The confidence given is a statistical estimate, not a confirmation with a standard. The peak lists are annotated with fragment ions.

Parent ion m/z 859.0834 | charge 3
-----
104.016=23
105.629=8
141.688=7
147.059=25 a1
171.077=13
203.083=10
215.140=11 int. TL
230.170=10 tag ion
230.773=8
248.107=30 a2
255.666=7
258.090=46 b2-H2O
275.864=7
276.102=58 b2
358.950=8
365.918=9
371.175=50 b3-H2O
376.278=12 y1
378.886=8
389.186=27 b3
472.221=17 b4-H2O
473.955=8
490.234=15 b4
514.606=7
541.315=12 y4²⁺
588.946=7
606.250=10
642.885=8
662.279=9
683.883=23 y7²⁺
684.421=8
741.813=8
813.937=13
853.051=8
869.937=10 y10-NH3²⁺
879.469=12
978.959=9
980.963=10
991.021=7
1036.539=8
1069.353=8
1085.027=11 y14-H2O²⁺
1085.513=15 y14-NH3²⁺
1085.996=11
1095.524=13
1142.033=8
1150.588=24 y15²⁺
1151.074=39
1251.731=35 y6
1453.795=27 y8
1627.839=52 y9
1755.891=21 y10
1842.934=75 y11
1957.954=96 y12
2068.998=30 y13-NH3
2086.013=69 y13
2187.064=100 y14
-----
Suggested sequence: C(+71.04)TLTQDSQC(+71.04)SDGLC(+71.04)C(+71.04)K(+229.16)K(+229.16) - very strong
Modified residues: propionamide on C1, propionamide on C9, propionamide on C14, propionamide on C15, a TMT 6/10/11-plex tag on K16 and a TMT 6/10/11-plex tag on K17 | Elemental formula: C98[13C]8H181N27[15N]2O36S4 | Calculated mass: 2574.2316 Da | Share of listed intensity explained: 74% | Cleavages seen: 12 of 16 | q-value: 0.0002

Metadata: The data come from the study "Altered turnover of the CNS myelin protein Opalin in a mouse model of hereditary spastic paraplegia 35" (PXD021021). Biological source: Mus musculus. Recorded for this sample: material: brain myelin; mixed conditions: wild type and FA2H knockout at 6, 13 and 17 months. Digest: trypsin. MS instrument: LTQ Orbitrap Velos. Note that fragments of known charge are reported as if singly charged.